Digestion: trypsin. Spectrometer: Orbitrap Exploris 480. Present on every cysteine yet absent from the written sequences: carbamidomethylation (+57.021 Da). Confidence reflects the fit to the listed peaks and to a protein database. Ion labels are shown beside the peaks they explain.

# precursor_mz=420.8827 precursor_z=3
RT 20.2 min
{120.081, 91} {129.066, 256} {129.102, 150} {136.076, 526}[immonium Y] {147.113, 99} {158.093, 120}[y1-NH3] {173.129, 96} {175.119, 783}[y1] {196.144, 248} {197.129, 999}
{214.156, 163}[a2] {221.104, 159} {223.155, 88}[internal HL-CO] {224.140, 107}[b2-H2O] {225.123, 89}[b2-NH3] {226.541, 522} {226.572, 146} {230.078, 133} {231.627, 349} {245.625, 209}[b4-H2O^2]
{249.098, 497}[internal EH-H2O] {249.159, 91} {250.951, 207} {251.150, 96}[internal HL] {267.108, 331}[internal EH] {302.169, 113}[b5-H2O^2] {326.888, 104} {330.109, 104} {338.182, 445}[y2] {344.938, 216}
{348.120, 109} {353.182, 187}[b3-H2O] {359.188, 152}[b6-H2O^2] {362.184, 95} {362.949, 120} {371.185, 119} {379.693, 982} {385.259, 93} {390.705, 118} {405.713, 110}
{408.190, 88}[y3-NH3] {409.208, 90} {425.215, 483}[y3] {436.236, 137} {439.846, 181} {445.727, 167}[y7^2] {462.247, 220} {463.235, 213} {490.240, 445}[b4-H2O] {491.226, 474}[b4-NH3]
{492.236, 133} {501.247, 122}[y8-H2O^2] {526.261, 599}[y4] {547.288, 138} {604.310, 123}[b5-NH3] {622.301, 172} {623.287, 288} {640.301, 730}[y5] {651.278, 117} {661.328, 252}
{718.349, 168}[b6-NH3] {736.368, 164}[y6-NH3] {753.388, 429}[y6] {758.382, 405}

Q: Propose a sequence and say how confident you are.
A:
#1 QIEHLNTSYR | 99%